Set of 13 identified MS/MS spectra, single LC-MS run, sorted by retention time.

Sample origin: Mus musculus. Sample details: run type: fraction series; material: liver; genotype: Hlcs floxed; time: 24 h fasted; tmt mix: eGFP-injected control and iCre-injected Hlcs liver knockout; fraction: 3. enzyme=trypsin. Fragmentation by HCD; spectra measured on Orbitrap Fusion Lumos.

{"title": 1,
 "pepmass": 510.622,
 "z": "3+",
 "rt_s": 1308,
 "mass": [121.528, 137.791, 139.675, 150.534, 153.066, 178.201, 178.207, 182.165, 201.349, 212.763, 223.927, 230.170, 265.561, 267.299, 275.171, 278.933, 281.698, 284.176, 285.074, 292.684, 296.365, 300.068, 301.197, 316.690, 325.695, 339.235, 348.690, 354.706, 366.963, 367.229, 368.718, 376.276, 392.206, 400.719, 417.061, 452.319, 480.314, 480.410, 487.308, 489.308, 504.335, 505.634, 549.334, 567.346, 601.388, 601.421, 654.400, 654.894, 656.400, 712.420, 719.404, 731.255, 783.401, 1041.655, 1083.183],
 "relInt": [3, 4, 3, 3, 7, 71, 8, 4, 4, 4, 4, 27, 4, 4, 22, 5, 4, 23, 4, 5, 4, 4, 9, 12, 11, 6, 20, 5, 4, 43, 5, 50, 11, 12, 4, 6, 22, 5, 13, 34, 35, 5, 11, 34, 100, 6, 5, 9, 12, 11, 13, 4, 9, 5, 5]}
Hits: {"[+229.1629]-HLSM[+15.9949]SQPQK[+229.1629]": "near certain"}
Peak labels:
601.39 y_3
376.28 y_1
367.23 b_1
504.34 y_2
567.35 b_3
230.17 cleaved tag
284.18 b_3 2+
480.31 b_2
275.17 b_3-H2O 2+
348.69 b_4-H2O 2+
487.31 y_2-NH3
549.33 b_3-H2O
712.42 y_4-NH3
392.21 b_5-H2O 2+
783.40 b_5-H2O
301.20 y_3 2+
339.24 a_1
452.32 a_2
292.68 y_3-NH3 2+

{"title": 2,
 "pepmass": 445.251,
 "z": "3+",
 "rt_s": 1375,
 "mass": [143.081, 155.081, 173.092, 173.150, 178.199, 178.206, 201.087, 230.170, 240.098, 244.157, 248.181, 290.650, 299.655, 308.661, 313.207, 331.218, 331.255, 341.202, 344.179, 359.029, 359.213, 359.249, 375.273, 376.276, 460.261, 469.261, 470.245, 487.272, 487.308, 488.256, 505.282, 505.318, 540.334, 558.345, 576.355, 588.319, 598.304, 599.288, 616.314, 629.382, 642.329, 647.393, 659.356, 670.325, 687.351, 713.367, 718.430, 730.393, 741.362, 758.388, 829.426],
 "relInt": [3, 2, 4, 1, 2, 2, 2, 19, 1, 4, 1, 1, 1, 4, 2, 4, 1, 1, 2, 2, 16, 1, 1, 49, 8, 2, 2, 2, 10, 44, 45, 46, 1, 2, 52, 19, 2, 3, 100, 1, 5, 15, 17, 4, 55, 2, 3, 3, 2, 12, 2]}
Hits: {"[+229.1629]-EEQAAAEK[+229.1629]": "near certain"}
Peak labels:
616.31 b_3
687.35 b_4
576.36 y_3
376.28 y_1
505.32 y_2
488.26 b_2
588.32 a_3
230.17 cleaved tag
659.36 a_4
359.21 b_1
647.39 y_4
758.39 b_5
487.31 y_2-H2O
460.26 a_2
173.09 internal AE-CO
331.22 a_1
244.16 y_2-H2O 2+
670.33 b_4-NH3
599.29 b_3-NH3
143.08 internal AA
730.39 a_5
718.43 y_5
201.09 internal AE
741.36 b_5-NH3
558.35 y_3-H2O
470.25 b_2-H2O
598.30 b_3-H2O
829.43 b_6
359.25 y_1-NH3
629.38 y_4-H2O

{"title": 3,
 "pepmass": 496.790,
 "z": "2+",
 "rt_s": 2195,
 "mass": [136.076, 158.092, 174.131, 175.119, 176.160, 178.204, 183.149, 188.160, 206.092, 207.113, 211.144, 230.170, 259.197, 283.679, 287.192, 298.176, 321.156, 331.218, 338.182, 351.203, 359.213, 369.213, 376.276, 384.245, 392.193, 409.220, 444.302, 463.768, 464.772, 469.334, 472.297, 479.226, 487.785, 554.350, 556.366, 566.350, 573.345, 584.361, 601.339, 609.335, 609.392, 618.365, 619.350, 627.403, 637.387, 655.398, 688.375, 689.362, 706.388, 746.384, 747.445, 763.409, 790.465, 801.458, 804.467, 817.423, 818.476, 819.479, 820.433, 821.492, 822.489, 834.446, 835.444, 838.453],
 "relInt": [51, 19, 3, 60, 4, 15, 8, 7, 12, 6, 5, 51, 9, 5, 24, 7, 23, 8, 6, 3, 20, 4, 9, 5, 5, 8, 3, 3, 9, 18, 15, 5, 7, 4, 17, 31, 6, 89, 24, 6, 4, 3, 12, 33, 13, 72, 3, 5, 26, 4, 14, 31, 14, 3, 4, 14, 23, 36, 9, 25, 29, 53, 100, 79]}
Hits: {"[+229.1629]-GPLSAYR": "near certain"}
Peak labels:
584.36 b_4
655.40 b_5
175.12 y_1
230.17 cleaved tag
136.08 imm Y
627.40 a_5
566.35 b_4-H2O
706.39 y_6
287.19 b_1
321.16 y_2-NH3
158.09 y_1-NH3
469.33 a_3
556.37 a_4
637.39 b_5-H2O
259.20 a_1
183.15 internal PL-CO
409.22 y_3
487.79 parent-H2O 2+
298.18 internal PLS
609.34 y_5
338.18 y_2
384.25 b_2
689.36 y_6-NH3
211.14 internal PL
392.19 y_3-NH3
479.23 y_4-NH3
369.21 internal PLSA
688.38 y_6-H2O

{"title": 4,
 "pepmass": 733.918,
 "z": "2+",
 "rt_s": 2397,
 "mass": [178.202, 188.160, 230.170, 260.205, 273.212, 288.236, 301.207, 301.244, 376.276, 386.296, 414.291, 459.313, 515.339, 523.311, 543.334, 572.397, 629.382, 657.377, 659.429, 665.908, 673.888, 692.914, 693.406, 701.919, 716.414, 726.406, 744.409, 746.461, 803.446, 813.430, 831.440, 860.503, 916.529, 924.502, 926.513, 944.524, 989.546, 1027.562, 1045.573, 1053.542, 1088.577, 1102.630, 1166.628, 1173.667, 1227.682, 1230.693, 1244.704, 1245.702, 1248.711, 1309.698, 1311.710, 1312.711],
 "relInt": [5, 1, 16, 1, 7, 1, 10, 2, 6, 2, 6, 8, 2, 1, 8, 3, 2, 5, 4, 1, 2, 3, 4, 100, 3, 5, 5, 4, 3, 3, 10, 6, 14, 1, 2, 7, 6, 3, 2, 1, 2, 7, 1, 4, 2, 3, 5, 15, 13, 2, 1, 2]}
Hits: {"[+229.1629]-ALENSSIM[+15.9949]K[+229.1629]": "near certain"}
Peak labels:
701.92 parent-CH4SO 2+
230.17 cleaved tag
916.53 a_7
301.21 b_1
831.44 b_6
543.33 b_3
459.31 y_2-CH4SO
944.52 b_7
1102.63 y_8-CH4SO
273.21 a_1
860.50 y_6-CH4SO
414.29 b_2
376.28 y_1
989.55 y_7-CH4SO
657.38 b_4
744.41 b_5
726.41 b_5-H2O
746.46 y_5-CH4SO
659.43 y_4-CH4SO
803.45 a_6
1027.56 b_8-CH4SO
813.43 b_6-H2O
716.41 a_5
572.40 y_3-CH4SO
386.30 a_2
515.34 a_3
926.51 b_7-H2O
629.38 a_4
924.50 y_6
523.31 y_2
1053.54 y_7
1166.63 y_8

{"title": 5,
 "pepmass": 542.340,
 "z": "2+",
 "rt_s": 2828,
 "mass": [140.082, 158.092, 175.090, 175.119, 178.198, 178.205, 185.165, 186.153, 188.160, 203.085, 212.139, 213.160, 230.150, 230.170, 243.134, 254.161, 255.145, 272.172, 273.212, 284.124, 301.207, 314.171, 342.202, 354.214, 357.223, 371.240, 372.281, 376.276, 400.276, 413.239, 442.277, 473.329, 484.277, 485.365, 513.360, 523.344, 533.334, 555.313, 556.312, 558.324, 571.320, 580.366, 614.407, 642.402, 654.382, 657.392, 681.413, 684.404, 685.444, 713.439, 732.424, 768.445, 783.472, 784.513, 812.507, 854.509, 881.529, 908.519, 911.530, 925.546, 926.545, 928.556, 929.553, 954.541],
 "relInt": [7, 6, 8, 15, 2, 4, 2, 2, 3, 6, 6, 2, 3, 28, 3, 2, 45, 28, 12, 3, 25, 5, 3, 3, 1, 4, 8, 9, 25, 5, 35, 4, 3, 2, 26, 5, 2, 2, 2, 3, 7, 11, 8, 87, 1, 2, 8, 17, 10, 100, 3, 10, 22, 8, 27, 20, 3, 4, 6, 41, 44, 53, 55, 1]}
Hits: {"[+229.1629]-AVLEAVPR": "near certain"}
Peak labels:
713.44 b_5
642.40 b_4
255.15 y_2-NH3
442.28 y_4
230.17 cleaved tag
272.17 y_2
812.51 b_6
513.36 b_3
400.28 b_2
301.21 b_1
783.47 y_7
684.40 y_6
175.12 y_1
273.21 a_1
685.44 a_5
372.28 a_2
784.51 a_6
614.41 a_4
571.32 y_5
158.09 y_1-NH3
314.17 internal LEA
413.24 internal VLEA
371.24 y_3
354.21 y_3-NH3
243.13 internal LE
342.20 internal VLE
485.37 a_3
185.17 internal VL-CO
213.16 internal VL
254.16 y_2-H2O
533.33 parent-H2O 2+

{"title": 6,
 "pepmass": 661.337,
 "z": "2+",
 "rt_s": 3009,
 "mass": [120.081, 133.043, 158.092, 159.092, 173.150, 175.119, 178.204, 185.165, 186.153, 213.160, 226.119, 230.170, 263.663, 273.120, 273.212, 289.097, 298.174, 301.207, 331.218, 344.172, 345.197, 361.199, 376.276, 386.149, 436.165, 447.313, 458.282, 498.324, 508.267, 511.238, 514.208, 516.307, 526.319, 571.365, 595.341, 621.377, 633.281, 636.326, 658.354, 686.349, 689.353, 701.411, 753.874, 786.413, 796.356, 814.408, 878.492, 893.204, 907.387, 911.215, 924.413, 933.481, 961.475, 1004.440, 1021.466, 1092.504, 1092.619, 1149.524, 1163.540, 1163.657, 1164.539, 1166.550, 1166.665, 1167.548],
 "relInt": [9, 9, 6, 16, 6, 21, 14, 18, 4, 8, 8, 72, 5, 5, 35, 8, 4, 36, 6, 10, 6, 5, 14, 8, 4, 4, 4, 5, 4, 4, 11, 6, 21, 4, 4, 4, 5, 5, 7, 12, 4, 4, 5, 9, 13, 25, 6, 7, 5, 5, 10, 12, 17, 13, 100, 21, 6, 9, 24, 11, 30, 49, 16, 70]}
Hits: {"[+229.1629]-APQC[+57.0215]QFWR": "near certain"}
Peak labels:
1021.47 y_7
230.17 cleaved tag
301.21 b_1
273.21 a_1
814.41 b_5
175.12 y_1
526.32 b_3
961.48 b_6
159.09 imm W
1004.44 y_7-NH3
796.36 y_5
933.48 a_6
686.35 b_4
514.21 internal PQC[+57.0215]Q
924.41 y_6
344.17 y_2-NH3
786.41 a_5
120.08 imm F
133.04 imm C(cam)
289.10 internal QC[+57.0215]
226.12 internal PQ
386.15 internal PQC[+57.0215]
658.35 a_4
158.09 y_1-NH3
636.33 y_4
907.39 y_6-NH3
498.32 a_3
361.20 y_2
511.24 y_7 2+
436.17 internal C[+57.0215]QF
508.27 y_3

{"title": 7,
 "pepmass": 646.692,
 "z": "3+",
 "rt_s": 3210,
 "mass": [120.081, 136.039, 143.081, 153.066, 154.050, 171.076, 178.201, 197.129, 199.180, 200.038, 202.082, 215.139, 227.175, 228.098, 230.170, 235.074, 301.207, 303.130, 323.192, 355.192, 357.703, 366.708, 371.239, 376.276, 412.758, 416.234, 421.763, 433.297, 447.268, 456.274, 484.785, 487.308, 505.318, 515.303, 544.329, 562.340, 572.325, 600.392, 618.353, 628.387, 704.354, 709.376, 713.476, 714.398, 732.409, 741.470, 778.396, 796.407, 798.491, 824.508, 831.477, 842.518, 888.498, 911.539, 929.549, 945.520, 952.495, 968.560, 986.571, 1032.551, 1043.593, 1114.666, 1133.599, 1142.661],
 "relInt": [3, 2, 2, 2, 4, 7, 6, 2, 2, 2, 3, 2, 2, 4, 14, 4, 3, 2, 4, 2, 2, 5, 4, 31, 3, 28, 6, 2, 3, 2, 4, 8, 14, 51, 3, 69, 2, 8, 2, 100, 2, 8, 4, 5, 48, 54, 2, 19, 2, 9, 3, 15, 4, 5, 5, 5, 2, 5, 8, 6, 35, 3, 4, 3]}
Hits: {"[+229.1629]-ADVIITSGGVSM[+15.9949]GEK[+229.1629]": "near certain"}
Peak labels:
628.39 b_4
562.34 y_3
741.47 b_5
515.30 b_3
732.41 y_5-CH4SO
1043.59 b_9
376.28 y_1
416.23 b_2
796.41 y_5
842.52 b_6
505.32 y_2
230.17 cleaved tag
824.51 b_6-H2O
709.38 y_4
600.39 a_4
986.57 b_8
487.31 a_3
1032.55 y_9-CH4SO
945.52 y_8-CH4SO
911.54 b_7-H2O
968.56 b_8-H2O
929.55 b_7
888.50 y_7-CH4SO
713.48 a_5
323.19 y_4-CH4SO 2+
1133.60 y_10-CH4SO
235.07 internal SM[+15.9949]
831.48 y_6-CH4SO
1142.66 b_10
544.33 y_3-H2O
301.21 b_1
1114.67 a_10
202.08 internal SGG
303.13 internal TSGG
227.18 internal II
355.19 y_4 2+
197.13 internal IT-H2O
778.40 y_5-H2O
952.50 y_7
215.14 internal IT
199.18 internal II-CO

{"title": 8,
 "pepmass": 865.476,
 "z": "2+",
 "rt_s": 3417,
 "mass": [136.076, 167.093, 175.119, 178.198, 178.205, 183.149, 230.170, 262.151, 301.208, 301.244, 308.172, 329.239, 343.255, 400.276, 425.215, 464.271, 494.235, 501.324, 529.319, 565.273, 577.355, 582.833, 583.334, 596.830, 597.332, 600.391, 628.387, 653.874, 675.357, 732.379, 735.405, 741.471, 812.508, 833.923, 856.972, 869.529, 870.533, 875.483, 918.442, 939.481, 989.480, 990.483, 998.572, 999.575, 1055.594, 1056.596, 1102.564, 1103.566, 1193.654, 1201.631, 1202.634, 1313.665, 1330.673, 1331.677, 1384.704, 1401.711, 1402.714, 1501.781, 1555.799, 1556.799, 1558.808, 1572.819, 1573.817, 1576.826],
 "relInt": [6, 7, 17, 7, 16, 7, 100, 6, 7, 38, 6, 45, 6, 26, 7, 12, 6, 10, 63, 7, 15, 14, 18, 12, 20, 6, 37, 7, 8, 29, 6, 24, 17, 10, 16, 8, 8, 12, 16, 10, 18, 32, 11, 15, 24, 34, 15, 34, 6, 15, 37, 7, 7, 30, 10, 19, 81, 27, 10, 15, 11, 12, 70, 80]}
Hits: {"[+229.1629]-VAEVLAGEGHLYSR": "near certain"}
Peak labels:
230.17 cleaved tag
529.32 b_3
329.24 b_1
301.24 a_1
628.39 b_4
732.38 y_6
400.28 b_2
741.47 b_5
1055.59 b_9
1401.71 y_13
989.48 y_9
812.51 b_6
175.12 y_1
918.44 y_8
1102.56 y_10
1201.63 y_11
596.83 b_10 2+
998.57 b_8
501.32 a_3
870.53 b_7 M+1
675.36 y_5
869.53 b_7
1330.67 y_12
425.22 y_3
136.08 imm Y
308.17 internal GHL
600.39 a_4
262.15 y_2

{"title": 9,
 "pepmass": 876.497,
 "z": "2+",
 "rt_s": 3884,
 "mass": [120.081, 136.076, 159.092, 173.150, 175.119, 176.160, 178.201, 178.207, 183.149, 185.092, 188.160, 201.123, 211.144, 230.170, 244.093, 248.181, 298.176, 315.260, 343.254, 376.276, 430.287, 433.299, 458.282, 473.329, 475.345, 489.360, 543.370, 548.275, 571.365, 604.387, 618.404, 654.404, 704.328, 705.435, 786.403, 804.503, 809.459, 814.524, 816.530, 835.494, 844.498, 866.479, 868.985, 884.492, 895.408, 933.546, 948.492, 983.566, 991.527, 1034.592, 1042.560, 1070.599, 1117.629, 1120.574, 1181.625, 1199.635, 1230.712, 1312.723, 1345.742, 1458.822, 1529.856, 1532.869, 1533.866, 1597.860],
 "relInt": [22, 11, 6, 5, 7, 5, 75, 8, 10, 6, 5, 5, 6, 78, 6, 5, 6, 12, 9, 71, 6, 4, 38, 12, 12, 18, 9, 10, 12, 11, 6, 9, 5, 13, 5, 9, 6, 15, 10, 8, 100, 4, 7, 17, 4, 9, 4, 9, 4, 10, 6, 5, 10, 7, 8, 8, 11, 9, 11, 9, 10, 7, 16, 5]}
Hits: {"[+229.1629]-LDLM[+15.9949]TEVSELK[+229.1629]": "near certain"}
Peak labels:
844.50 parent-CH4SO 2+
230.17 cleaved tag
376.28 y_1
458.28 b_2
489.36 y_2
884.49 b_6-CH4SO
705.44 y_4
315.26 a_1
571.37 b_3
1345.74 y_10-CH4SO
1230.71 y_9-CH4SO
1034.59 y_7
1117.63 y_8-CH4SO
933.55 y_6
543.37 a_3
804.50 y_5
654.40 b_4-CH4SO
343.25 b_1
983.57 b_7-CH4SO
1312.72 b_10-CH4SO
1199.64 b_9-CH4SO
1181.63 y_8
430.29 a_2
618.40 y_3
1070.60 b_8-CH4SO
948.49 b_6

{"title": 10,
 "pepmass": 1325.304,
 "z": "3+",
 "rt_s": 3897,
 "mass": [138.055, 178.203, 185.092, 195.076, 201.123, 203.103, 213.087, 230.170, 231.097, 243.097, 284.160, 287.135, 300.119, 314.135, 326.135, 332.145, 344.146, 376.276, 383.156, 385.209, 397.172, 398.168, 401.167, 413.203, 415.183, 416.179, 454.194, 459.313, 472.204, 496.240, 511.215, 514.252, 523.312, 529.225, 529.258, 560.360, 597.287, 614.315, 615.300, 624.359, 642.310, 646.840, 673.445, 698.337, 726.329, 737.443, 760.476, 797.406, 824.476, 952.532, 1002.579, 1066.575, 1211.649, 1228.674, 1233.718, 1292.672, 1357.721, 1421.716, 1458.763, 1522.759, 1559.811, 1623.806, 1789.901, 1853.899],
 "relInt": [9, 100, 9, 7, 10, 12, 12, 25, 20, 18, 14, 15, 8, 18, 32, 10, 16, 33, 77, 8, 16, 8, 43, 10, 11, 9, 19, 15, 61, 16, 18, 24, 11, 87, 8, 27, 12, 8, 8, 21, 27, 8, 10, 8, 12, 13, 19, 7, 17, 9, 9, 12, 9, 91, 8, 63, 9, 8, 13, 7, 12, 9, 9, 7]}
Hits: {"[+42.0106]-AETGAGISETVTETTVTETTVTETTEPENQSLTM[+15.9949]K[+229.1629]": "near certain"}
Peak labels:
1228.67 y_9-CH4SO
529.23 b_6
383.16 b_4-H2O
1292.67 y_9
472.20 b_5
401.17 b_4
376.28 y_1
326.14 b_3-H2O
560.36 y_3-CH4SO
642.31 b_7
230.17 cleaved tag
624.36 y_3
231.10 internal ET
760.48 y_5-CH4SO
454.19 b_5-H2O
314.14 internal TET-H2O
511.22 b_6-H2O
243.10 b_2
824.48 y_5
344.15 b_3
287.14 internal TGAG
459.31 y_2-CH4SO
1458.76 y_11-CH4SO
737.44 y_4
203.10 internal TT
213.09 internal ET-H2O
1066.58 y_7
1559.81 y_12-CH4SO
523.31 y_2
332.15 internal TET
673.45 y_4-CH4SO
201.12 internal IS
1623.81 y_12
185.09 internal TT-H2O
1002.58 y_7-CH4SO
952.53 y_6
1357.72 y_10-CH4SO
1789.90 y_14-CH4SO
614.32 a_7
1421.72 y_10
646.84 y_9 2+
1522.76 y_11
1853.90 y_14

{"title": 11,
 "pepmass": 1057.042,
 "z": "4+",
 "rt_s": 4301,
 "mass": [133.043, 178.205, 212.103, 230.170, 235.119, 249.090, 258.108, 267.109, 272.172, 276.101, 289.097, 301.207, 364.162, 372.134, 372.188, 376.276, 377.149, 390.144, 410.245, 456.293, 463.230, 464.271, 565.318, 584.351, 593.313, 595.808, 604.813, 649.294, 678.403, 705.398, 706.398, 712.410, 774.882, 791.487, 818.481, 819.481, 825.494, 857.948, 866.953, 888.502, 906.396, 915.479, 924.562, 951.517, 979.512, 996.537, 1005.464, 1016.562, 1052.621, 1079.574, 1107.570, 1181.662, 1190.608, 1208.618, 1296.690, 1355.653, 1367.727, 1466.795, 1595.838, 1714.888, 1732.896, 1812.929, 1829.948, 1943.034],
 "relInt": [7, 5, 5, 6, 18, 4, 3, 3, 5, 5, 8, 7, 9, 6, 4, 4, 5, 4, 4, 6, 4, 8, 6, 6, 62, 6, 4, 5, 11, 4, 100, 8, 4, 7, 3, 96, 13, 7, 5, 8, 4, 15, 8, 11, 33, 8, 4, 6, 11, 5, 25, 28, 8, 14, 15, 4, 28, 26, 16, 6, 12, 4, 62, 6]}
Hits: {"[+229.1629]-AYEIIC[+57.0215]QTM[+15.9949]QENSGLVVTLPHEVADEQVLQQALRP": "near certain"}
Peak labels:
706.40 b_4
819.48 b_5
1829.95 y_16
593.31 b_3
979.51 b_6
1181.66 y_10
1367.73 y_12
1466.80 y_13
1107.57 b_7
235.12 internal PH
1595.84 y_14
1296.69 y_11
915.48 y_16 2+
1208.62 b_8
825.49 y_7
1732.90 y_15
678.40 a_4
1052.62 y_9
951.52 a_6
364.16 internal PHE
1190.61 b_8-H2O
712.41 y_6
924.56 y_8
464.27 b_2
289.10 internal C[+57.0215]Q
301.21 b_1
133.04 imm C(cam)
857.95 y_15-H2O 2+
791.49 a_5
1943.03 y_17
584.35 y_5
372.13 internal C[+57.0215]QT-H2O
230.17 cleaved tag
565.32 a_3
1714.89 y_15-H2O
456.29 y_4
1079.57 a_7
866.95 y_15 2+
649.29 internal PHEVAD
276.10 internal M[+15.9949]Q
272.17 y_2
377.15 internal QTM[+15.9949]
372.19 internal NSGL
1812.93 y_16-NH3
249.09 internal TM[+15.9949]
463.23 internal PHEV
1355.65 b_9
390.14 internal C[+57.0215]QT
258.11 internal QE
267.11 internal HE

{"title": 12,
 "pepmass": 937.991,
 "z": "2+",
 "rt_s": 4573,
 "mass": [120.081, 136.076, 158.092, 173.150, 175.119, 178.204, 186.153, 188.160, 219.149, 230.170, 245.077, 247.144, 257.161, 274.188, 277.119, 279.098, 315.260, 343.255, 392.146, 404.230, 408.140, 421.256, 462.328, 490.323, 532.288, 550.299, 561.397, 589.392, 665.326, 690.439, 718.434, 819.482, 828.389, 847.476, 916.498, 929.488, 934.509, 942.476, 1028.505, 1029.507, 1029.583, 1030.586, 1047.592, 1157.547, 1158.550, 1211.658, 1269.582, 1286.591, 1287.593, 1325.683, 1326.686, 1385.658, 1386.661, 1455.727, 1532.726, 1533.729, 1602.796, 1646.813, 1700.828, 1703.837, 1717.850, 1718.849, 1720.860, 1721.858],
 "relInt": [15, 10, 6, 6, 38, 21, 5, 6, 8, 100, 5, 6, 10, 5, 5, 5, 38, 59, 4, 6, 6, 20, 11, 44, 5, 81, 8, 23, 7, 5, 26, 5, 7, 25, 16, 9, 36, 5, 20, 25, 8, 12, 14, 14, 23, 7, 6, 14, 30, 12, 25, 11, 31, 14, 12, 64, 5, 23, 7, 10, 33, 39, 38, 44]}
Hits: {"[+229.1629]-LFVEESIYDEFVR": "near certain"}
Peak labels:
230.17 cleaved tag
550.30 y_4
343.26 b_1
490.32 b_2
315.26 a_1
175.12 y_1
934.51 b_6
718.43 b_4
1029.51 y_8 M+1
847.48 b_5
589.39 b_3
1028.51 y_8
421.26 y_3
916.50 b_6-H2O
120.08 imm F
1047.59 b_7
1286.59 y_10
1157.55 y_9
1325.68 b_9
1532.73 y_12
1385.66 y_11
462.33 a_2
257.16 y_2-NH3
136.08 imm Y
561.40 a_3
1029.58 b_7-H2O
219.15 internal FV-CO
828.39 y_6
665.33 y_5
408.14 internal YDE
158.09 y_1-NH3
404.23 y_3-NH3
247.14 internal FV
279.10 internal YD
277.12 internal EF
274.19 y_2
532.29 y_4-H2O
690.44 a_4
819.48 a_5
245.08 internal DE
392.15 internal DEF

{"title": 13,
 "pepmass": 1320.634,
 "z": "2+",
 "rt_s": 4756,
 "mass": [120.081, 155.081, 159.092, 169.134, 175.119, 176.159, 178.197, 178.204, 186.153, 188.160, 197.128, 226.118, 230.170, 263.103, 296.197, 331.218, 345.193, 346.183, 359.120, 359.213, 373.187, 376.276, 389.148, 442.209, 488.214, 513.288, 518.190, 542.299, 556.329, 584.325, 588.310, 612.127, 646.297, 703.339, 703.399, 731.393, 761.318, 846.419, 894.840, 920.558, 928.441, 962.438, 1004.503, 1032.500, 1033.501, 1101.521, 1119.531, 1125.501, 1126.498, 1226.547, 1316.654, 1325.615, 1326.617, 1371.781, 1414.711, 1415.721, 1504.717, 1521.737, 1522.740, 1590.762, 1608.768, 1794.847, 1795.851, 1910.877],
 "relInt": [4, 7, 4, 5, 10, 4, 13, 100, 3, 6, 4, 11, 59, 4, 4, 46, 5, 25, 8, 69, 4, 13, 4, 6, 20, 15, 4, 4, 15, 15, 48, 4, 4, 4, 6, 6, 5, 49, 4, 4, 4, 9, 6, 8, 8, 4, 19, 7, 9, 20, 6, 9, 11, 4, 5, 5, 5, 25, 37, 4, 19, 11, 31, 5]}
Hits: {"[+229.1629]-EPGAFDWSPVVTYVC[+57.0215]DLEGNR": "near certain"}
Peak labels:
359.21 b_1
230.17 cleaved tag
846.42 b_6
588.31 y_5
331.22 a_1
1522.74 y_13 M+1
346.18 y_3
1521.74 y_13
1226.55 y_10
488.21 internal VC[+57.0215]DL
1119.53 b_8
1608.77 y_14
513.29 b_3
556.33 a_4
584.33 b_4
1794.85 y_15
226.12 internal PGA
1326.62 y_11 M+1
175.12 y_1
962.44 y_8
1325.62 y_11
1126.50 y_9 M+1
1033.50 b_7 M+1
1032.50 b_7
155.08 internal PG
1125.50 y_9
703.40 a_5
1004.50 a_7
731.39 b_5
1504.72 y_13-NH3
1415.72 b_11 M+1
169.13 internal PV-CO
1414.71 b_11
373.19 internal PGAF
703.34 y_6
1590.76 y_14-H2O
197.13 internal PV
296.20 internal PVV
518.19 internal C[+57.0215]DLE
263.10 internal FD
159.09 imm W
389.15 internal DWS
120.08 imm F
1101.52 b_8-H2O